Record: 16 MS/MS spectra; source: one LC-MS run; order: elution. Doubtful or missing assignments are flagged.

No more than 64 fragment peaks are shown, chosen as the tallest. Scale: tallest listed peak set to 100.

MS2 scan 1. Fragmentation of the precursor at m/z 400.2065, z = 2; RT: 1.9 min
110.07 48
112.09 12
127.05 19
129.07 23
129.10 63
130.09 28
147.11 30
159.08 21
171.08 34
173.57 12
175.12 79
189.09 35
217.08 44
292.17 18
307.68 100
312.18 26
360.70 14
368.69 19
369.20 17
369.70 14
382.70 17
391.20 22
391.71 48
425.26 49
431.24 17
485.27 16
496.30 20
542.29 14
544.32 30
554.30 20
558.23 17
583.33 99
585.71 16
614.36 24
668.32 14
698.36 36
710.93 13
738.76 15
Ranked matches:
#1 TDSAIHR, probability 0.65
#2 TDSALHR, probability 0.30
The I/L forms fit the peaks equally well.
Measured neutral mass: 798.398 Da
Annotation under the best match: 583.33 y5; 175.12 y1; 425.26 y3; 110.07 Imm-H; 217.08 b2; 698.36 y6; 189.09 a2; 312.18 y2; 391.20 prec-H2O(2+); 159.08 internal-SA; 496.30 y4; 292.17 y5(2+); 112.09 Imm-R-NH3

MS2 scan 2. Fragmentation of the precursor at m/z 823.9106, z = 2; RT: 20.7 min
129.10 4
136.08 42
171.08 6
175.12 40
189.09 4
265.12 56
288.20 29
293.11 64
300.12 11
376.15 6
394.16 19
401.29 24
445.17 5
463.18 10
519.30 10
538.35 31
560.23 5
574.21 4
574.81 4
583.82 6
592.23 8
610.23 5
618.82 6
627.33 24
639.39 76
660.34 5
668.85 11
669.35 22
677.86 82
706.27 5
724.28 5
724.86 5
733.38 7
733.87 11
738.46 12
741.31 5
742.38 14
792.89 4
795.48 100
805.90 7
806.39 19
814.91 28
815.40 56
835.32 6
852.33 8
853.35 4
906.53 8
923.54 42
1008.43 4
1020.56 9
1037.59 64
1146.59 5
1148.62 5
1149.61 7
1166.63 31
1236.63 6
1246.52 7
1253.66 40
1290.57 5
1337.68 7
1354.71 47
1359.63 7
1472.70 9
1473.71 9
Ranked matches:
#1 YETSENQGVTHLLR, probability 0.99
Measured neutral mass: 1645.807 Da
Annotation: 795.48 y7; 677.86 y12(2+); 639.39 y5; 293.11 b2; 1037.59 y9; 265.12 a2; 815.40 prec-NH3(2+); 1354.71 y12; 136.08 Imm-Y; 923.54 y8; 175.12 y1; 1253.66 y11; 538.35 y4; 1166.63 y10; 288.20 y2; 814.91 prec-H2O(2+); 401.29 y3; 627.33 y11(2+); 669.35 y12-NH3(2+); 394.16 b3; 742.38 y13(2+); 738.46 y6; 733.87 y13-NH3(2+); 668.85 y12-H2O(2+); 519.30 y9(2+); 463.18 b4-H2O; 1473.71 b13 isotope; 1020.56 y9-NH3; 1472.70 b13; 592.23 b5-H2O; 852.33 b7; 1359.63 b12; 1337.68 y12-NH3; 733.38 y13-H2O(2+); 1246.52 b11; 376.15 b3-H2O; 618.82 y11-NH3(2+); 171.08 internal-TS-H2O; 583.82 y10(2+); 835.32 b7-NH3; 1236.63 y11-NH3; 724.28 b6; 1148.62 y10-H2O; 706.27 b6-H2O; 610.23 b5; 189.09 internal-TS; 1008.43 b9; 574.81 y10-H2O(2+)

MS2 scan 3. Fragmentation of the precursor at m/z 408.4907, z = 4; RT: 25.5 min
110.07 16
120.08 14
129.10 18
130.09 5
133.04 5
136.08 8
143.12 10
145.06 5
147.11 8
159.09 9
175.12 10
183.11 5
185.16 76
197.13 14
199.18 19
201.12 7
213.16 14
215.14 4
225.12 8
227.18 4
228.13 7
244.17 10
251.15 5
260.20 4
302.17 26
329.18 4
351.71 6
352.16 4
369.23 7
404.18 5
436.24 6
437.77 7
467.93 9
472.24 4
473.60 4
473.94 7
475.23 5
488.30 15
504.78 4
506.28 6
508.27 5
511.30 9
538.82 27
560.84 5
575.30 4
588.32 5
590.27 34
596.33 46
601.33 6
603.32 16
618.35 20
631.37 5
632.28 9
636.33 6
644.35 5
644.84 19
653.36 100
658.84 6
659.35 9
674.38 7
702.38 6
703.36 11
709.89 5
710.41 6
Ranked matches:
#1 LVINDTTHLVRPPR, probability 0.99
Measured neutral mass: 1629.934 Da
Annotation: 653.36 y11(2+); 185.16 a2; 596.33 y10(2+); 538.82 y9(2+); 644.84 y11-NH3(2+); 110.07 Imm-H; 488.30 y8(2+); 213.16 b2; 175.12 y1; 473.94 y12(3+) isotope; 369.23 y3; 437.77 y7(2+); 228.13 internal-IN; 644.35 y11-H2O(2+); 251.15 internal-HL; 709.89 y12(2+); 473.60 y12(3+)

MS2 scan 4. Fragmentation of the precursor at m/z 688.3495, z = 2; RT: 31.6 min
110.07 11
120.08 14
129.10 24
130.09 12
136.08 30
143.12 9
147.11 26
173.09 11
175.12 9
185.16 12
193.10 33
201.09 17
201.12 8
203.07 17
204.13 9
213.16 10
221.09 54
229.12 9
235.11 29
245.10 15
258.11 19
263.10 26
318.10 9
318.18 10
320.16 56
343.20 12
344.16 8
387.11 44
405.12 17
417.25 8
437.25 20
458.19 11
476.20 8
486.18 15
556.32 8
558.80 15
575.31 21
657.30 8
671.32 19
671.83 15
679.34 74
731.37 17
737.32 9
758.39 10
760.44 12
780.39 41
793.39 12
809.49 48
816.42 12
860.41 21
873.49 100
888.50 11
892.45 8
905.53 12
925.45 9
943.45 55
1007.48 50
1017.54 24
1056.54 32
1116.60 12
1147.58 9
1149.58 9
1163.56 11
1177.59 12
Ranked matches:
#1 GYVLYTPSQYGK, probability 0.99
Measured neutral mass: 1374.684 Da
Annotation: 679.34 y6; 320.16 b3; 943.45 y8; 221.09 b2; 780.39 y7; 193.10 a2; 1056.54 y9; 136.08 Imm-Y; 147.11 y1; 129.10 y1-H2O; 130.09 y1-NH3; 925.45 y8-H2O; 204.13 y2
Another precursor seems to contribute: EAGIFESVRPSGE [z=2] - 201.09 b2; 258.11 b3; 731.37 y7; 860.41 y8; 1007.48 y9; 1177.59 y11

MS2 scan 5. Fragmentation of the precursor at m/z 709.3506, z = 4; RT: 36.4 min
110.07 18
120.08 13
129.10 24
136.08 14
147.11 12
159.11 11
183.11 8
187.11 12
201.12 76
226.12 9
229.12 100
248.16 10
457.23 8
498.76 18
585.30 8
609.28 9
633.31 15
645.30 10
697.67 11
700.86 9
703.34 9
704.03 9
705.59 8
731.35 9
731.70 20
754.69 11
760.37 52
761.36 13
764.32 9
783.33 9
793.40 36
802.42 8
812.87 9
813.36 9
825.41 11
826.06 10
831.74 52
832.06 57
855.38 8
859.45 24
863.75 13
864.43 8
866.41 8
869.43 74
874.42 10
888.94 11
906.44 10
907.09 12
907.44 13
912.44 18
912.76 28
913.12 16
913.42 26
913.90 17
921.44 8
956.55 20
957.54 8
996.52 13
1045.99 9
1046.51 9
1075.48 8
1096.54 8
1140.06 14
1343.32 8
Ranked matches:
#1 VELDVSTSLDHQATNEVHGTENPLTK, probability 0.90
Measured neutral mass: 2833.373 Da
Annotation: 229.12 b2; 201.12 a2; 869.43 y24(3+); 760.37 y21(3+); 831.74 y23(3+); 793.40 y22(3+); 859.45 y8; 129.10 y1-H2O; 110.07 Imm-H; 912.44 y25(3+); 498.76 y9(2+); 1140.06 y21(2+); 996.52 y9; 187.11 internal-VS; 147.11 y1; 697.67 y19(3+); 159.11 internal-VS-CO; 248.16 y2; 1045.99 y19(2+); 731.35 y20(3+); 1096.54 y20(2+); 457.23 b4; 802.42 y7

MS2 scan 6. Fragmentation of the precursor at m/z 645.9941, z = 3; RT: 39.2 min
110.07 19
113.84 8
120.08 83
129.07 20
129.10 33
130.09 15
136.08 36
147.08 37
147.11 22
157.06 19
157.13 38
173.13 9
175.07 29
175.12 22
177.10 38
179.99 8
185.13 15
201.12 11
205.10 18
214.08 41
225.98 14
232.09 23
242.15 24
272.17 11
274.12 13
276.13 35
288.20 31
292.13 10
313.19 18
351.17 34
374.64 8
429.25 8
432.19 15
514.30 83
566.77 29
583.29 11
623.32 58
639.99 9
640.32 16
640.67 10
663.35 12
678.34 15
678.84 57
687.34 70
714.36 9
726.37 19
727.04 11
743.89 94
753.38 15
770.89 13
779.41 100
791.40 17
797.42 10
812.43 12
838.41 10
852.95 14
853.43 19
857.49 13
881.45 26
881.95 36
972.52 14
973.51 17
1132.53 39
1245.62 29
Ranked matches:
#1 SSGFALQLC[Carbamidomethyl]DNTKPELR, probability 0.99
Measured neutral mass: 1934.960 Da
Annotation: 779.41 y13(2+); 743.89 y12(2+); 120.08 Imm-F; 514.30 y4; 687.34 y11(2+); 623.32 y10(2+); 678.84 y11-NH3(2+); 214.08 b3-H2O; 1132.53 y9; 157.13 internal-AL-CO; 177.10 internal-GF-CO; 147.08 a2; 881.95 y15(2+) isotope; 276.13 internal-GFA; 288.20 y2; 1245.62 y10; 566.77 y9(2+); 175.07 b2; 881.45 y15(2+); 242.15 internal-LQ; 232.09 b3; 175.12 y1; 157.06 b2-H2O; 313.19 y5-NH3(2+); 205.10 internal-GF; 640.32 prec-NH3(3+); 185.13 internal-AL; 432.19 b5-H2O; 678.34 y11-H2O(2+); 972.52 y8; 852.95 y14(2+); 770.89 y13-NH3(2+); 857.49 y7; 274.12 internal-LC[Carbamidomethyl]; 292.13 internal-SGF; 639.99 prec-H2O(3+); 429.25 y7(2+)

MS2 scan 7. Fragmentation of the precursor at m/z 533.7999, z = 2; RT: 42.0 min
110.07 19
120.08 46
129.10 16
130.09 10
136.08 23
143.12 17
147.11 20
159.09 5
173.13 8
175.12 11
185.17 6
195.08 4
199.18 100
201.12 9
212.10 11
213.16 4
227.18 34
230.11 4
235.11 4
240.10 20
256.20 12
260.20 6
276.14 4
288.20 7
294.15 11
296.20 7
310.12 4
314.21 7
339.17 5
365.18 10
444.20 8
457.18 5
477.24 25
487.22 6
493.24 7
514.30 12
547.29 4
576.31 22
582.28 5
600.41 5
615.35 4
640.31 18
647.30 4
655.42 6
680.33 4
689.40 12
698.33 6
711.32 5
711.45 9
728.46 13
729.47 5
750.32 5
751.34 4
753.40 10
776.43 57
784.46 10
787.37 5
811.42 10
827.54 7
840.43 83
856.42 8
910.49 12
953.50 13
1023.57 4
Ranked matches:
#1 IISLFQAM[Oxidation]K, probability 0.99
Measured neutral mass: 1065.585 Da
Annotation: 199.18 a2; 840.43 y7; 776.43 y7-CH4SO; 120.08 Imm-F; 227.18 b2; 576.31 y5-CH4SO; 147.11 y1; 640.31 y5; 129.10 y1-H2O; 953.50 y8; 689.40 y6-CH4SO; 294.15 y2; 130.09 y1-NH3; 365.18 y3; 753.40 y6; 201.12 internal-IS; 173.13 internal-IS-CO; 296.20 b3-H2O; 493.24 y4; 314.21 b3; 276.14 y2-H2O

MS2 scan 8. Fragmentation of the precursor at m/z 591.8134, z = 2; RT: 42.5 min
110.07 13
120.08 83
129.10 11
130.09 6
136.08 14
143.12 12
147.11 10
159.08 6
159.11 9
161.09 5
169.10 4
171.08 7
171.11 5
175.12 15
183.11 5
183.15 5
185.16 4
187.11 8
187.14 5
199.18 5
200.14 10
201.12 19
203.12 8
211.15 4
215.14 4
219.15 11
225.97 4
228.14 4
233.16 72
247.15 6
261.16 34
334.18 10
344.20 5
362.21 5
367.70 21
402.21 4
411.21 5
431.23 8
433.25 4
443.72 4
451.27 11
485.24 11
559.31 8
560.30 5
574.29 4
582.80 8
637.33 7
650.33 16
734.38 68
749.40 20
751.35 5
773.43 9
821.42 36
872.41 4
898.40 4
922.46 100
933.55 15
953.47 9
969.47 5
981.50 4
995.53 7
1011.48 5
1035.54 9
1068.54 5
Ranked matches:
#1 FLTSPADLYR, probability 0.99
Measured neutral mass: 1181.612 Da
Annotation: 922.46 y8; 120.08 Imm-F; 233.16 a2; 734.38 y6; 821.42 y7; 261.16 b2; 367.70 y6(2+); 175.12 y1; 136.08 Imm-Y; 451.27 y3; 1035.54 y9; 582.80 prec-H2O(2+); 431.23 b4-H2O; 637.33 y5; 187.14 internal-LT-CO; 362.21 b3; 411.21 y7(2+); 344.20 b3-H2O; 215.14 internal-LT; 169.10 internal-PA; 402.21 y7-H2O(2+)

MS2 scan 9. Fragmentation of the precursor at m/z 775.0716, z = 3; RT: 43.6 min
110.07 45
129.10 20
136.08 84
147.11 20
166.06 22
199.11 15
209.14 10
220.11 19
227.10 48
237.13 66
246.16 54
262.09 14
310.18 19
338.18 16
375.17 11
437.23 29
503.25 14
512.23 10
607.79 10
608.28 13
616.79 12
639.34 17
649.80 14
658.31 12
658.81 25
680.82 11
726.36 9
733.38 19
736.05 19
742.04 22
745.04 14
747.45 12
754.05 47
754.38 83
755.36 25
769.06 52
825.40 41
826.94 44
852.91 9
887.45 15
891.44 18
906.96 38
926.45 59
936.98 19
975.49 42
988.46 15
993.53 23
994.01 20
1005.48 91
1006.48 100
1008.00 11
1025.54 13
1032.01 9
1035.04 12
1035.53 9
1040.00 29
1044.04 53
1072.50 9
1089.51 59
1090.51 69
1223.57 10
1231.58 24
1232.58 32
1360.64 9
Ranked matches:
#1 VHTIVVSVQHDDFISLEEQK, probability 0.90
Measured neutral mass: 2322.193 Da
Annotation: 237.13 b2; 1044.04 y18(2+); 769.06 prec-H2O(3+); 110.07 Imm-H; 993.53 y8; 742.04 y19(3+); 129.10 y1-H2O; 147.11 y1; 733.38 y6; 936.98 y16(2+); 338.18 b3; 887.45 y15(2+); 1035.04 y18-H2O(2+); 680.82 y11(2+); 1223.57 y10; 209.14 a2; 1360.64 y11; 1035.53 y18-NH3(2+)
Another precursor seems to contribute: WIHPEIDNPEYTADSEIYK [z=3] - 310.18 y2; 437.23 b3; 639.34 y5; 825.40 y7; 891.44 b7; 926.45 y8; 1005.48 b8; 1089.51 y9; 1231.58 b10

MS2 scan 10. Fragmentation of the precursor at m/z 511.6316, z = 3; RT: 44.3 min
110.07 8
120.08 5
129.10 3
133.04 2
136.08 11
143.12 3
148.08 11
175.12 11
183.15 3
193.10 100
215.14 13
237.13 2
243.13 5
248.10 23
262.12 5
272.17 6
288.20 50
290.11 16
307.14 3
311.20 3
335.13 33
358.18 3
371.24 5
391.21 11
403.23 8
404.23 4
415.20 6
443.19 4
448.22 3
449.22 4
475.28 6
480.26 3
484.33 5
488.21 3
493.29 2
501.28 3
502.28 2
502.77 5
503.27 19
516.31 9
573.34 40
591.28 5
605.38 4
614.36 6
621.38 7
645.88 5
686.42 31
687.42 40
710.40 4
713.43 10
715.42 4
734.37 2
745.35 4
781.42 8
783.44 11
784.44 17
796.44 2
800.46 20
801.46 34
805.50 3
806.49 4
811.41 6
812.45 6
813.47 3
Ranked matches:
#1 LEEIVHVVIATPGR, probability 0.90
Measured neutral mass: 1531.873 Da
Annotation: 215.14 a2; 175.12 y1; 713.43 y7; 110.07 Imm-H; 614.36 y6; 475.28 y9(2+); 243.13 b2; 645.88 y12(2+); 710.40 y13(2+); 501.28 y5

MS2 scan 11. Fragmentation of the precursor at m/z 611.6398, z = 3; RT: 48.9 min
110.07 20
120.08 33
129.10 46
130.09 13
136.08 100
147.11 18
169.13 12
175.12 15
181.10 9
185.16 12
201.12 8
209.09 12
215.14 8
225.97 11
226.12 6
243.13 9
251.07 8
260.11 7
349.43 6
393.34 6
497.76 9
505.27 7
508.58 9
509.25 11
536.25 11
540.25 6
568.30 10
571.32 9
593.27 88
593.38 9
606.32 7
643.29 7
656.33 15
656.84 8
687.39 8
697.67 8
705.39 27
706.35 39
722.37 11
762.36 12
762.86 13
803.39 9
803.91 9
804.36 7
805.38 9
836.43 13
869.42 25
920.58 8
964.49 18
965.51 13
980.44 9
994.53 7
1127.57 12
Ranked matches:
#1 KYNVTVMQYIGETMR, probability 0.99
Measured neutral mass: 1831.898 Da
Annotation: 136.08 Imm-Y; 593.27 y5; 706.35 y6; 705.39 b6; 869.42 y7; 964.49 b8; 175.12 y1; 762.86 y13-NH3(2+); 836.43 b7; 1127.57 b9; 762.36 y13-H2O(2+); 536.25 y4; 980.44 y8-NH3; 201.12 internal-VT; 687.39 b6-H2O; 260.11 internal-MQ; 505.27 b4; 606.32 b5

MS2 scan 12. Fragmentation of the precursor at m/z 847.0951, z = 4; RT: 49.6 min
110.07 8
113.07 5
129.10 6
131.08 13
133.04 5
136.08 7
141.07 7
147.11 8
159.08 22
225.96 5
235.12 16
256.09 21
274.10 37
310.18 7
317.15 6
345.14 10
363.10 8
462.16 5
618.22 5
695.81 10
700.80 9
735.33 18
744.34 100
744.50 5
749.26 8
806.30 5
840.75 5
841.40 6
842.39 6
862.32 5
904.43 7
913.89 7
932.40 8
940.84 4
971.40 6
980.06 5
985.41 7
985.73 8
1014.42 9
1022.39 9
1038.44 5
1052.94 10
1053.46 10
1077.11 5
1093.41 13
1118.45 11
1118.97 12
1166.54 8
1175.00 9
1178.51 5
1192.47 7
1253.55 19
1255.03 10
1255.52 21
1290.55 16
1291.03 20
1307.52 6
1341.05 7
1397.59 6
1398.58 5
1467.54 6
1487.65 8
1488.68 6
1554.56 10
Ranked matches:
#1 ASDASC[Carbamidomethyl]DVAC[Carbamidomethyl]LMYDHSDPHSFDYC[Carbamidomethyl]ASIYK, probability 0.99
Measured neutral mass: 3384.351 Da
Annotation: 744.34 y12(2+); 274.10 b3; 159.08 b2; 256.09 b3-H2O; 1255.52 y20(2+) isotope; 1253.55 y10; 735.33 y12-H2O(2+); 235.12 internal-PH; 1290.55 y21(2+); 131.08 a2; 1118.45 y18(2+); 1255.03 y20(2+); 695.81 y11(2+); 1052.94 y17(2+); 345.14 b4; 1175.00 y19(2+); 1014.42 y25(3+); 363.10 internal-SC[Carbamidomethyl]D; 1166.54 y9; 147.11 y1; 110.07 Imm-H; 1487.65 y12; 136.08 Imm-Y; 310.18 y2; 141.07 b2-H2O; 913.89 y15(2+); 985.41 y24(3+); 904.43 y7; 1397.59 y23(2+); 317.15 a4; 971.40 y16(2+); 129.10 y1-H2O; 133.04 Imm-C(cam); 806.30 b8; 462.16 internal-SC[Carbamidomethyl]DV; 940.84 b17-H2O(2+)

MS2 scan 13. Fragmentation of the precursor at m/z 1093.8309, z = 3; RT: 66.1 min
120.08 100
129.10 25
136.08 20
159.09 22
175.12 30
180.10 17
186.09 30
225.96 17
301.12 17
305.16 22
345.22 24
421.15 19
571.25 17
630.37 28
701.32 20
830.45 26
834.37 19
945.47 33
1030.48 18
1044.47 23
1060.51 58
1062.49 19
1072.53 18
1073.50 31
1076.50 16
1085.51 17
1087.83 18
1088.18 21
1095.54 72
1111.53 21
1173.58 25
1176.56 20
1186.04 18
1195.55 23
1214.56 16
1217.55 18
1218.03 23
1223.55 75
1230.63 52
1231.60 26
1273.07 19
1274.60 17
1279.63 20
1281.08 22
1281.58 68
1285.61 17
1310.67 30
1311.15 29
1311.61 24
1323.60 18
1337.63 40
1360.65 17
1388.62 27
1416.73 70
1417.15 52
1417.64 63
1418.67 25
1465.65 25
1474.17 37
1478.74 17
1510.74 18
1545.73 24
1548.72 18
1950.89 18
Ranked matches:
#1 GGAFDGTLDGPFGHGYGEGAGEGIDDAEWVVAR, probability 0.90
Measured neutral mass: 3278.471 Da
Annotation: 120.08 Imm-F; 1223.55 y24(2+); 1060.51 y9; 1230.63 y11; 1337.63 y26(2+); 1474.17 y29(2+); 945.47 y8; 175.12 y1; 186.09 b3; 630.37 y5; 830.45 y7; 1173.58 y10; 1465.65 y29-NH3(2+); 345.22 y3; 1044.47 y20(2+); 1281.08 y25(2+); 159.09 Imm-W; 136.08 Imm-Y; 701.32 b8-H2O; 834.37 b9; 1087.83 prec-H2O(3+); 1186.04 y23-H2O(2+); 1950.89 y19; 1214.56 y24-H2O(2+)

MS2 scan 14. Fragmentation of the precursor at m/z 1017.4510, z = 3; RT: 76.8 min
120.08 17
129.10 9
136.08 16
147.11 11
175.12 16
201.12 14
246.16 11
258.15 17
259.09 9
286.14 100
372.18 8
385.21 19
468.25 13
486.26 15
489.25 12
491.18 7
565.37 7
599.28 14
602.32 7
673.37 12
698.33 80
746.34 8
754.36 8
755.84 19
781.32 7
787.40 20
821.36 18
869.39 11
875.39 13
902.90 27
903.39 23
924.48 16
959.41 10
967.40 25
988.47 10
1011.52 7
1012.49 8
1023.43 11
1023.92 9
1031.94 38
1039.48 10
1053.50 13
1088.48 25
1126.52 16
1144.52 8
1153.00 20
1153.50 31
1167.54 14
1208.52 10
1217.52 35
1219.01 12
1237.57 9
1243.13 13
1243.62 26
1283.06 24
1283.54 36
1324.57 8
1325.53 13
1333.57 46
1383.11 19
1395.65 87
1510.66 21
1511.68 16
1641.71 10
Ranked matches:
#1 DGIVTMEELEEYMDPMNEHNALNEAR, probability 0.90
Measured neutral mass: 3049.331 Da
Annotation: 286.14 b3; 1395.65 y12; 698.33 y12(2+); 1333.57 y22(2+); 1031.94 y17(2+); 1217.52 y20(2+); 1153.50 y19(2+) isotope; 902.90 y15(2+); 1088.48 y18(2+); 967.40 y16(2+); 1283.06 y21(2+); 1510.66 y13; 1153.00 y19(2+); 787.40 y7; 1383.11 y23(2+); 755.84 y13(2+); 385.21 b4; 821.36 y14(2+); 258.15 a3; 136.08 Imm-Y; 175.12 y1; 924.48 y8; 486.26 b5; 1167.54 y10; 599.28 b6-H2O; 201.12 internal-VT; 468.25 b5-H2O; 875.39 b8; 1053.50 y9; 673.37 y6; 489.25 y4; 1023.43 y17-NH3(2+); 246.16 y2; 1641.71 y14; 1208.52 y20-H2O(2+); 988.47 b9; 259.09 internal-EE; 1324.57 y22-H2O(2+); 746.34 b7; 372.18 internal-EEL; 491.18 internal-TMEE; 602.32 y5

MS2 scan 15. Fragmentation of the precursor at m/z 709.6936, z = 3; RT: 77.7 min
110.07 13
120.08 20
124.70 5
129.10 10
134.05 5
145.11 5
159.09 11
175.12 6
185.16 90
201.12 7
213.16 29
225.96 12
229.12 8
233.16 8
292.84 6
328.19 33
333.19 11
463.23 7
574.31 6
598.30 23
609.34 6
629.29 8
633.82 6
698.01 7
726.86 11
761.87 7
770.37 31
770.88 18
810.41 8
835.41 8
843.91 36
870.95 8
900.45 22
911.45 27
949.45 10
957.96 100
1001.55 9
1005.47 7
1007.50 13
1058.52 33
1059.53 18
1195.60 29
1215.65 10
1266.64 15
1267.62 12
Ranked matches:
#1 LVDLFSWAHFTNSYITGR, probability 0.99
Measured neutral mass: 2126.059 Da
Annotation: 957.96 y16(2+); 185.16 a2; 843.91 y14(2+); 1058.52 y9; 328.19 b3; 770.37 y13(2+); 213.16 b2; 1195.60 y10; 911.45 y8; 598.30 y10(2+); 900.45 y15(2+); 120.08 Imm-F; 1266.64 y11; 110.07 Imm-H; 1007.50 y17(2+); 333.19 y3; 159.09 Imm-W; 726.86 y12(2+); 949.45 y16-NH3(2+); 810.41 y7; 229.12 internal-DL; 835.41 y14-NH3(2+); 761.87 y13-NH3(2+); 201.12 internal-DL-CO; 175.12 y1; 609.34 y5; 633.82 y11(2+)

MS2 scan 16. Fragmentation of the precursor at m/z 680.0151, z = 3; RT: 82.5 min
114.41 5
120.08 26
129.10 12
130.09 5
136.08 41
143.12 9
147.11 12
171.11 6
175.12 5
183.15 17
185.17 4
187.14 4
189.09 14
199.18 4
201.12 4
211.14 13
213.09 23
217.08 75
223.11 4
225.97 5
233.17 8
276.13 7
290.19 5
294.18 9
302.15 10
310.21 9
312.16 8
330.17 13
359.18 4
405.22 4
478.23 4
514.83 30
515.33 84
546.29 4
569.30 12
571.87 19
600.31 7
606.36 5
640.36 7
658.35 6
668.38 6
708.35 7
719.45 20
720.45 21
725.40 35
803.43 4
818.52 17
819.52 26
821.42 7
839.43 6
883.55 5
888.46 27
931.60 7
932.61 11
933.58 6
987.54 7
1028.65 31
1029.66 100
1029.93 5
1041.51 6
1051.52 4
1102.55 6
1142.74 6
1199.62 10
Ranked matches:
#1 YSVQFTLPDVYGVFQFK, probability 0.99
Measured neutral mass: 2037.023 Da
Annotation: 136.08 Imm-Y; 725.40 y6; 888.46 y7; 120.08 Imm-F; 147.11 y1; 569.30 y4; 129.10 y1-H2O; 1199.62 y10; 294.18 y2; 312.16 internal-PDV; 987.54 y8; 821.42 b7-H2O; 600.31 y10(2+); 708.35 b6-H2O; 668.38 y5; 839.43 b7; 1102.55 y9; 130.09 y1-NH3; 223.11 a2; 405.22 y3-NH3; 478.23 b4; 1051.52 b9
Another precursor seems to contribute: SELPLVIQAFLK [z=2] - 217.08 b2; 330.17 b3; 606.36 y5; 818.52 y7; 931.60 y8; 1028.65 y9

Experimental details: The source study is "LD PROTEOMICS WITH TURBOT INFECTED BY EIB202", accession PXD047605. Organism: Scophthalmus maximus. Experimental condition: material: liver lipid droplets; time: 48 hours post-injection; treatment: PBS injection (control). Digestion of the proteins employed trypsin. Fragmentation by HCD; spectra measured on Q Exactive HF.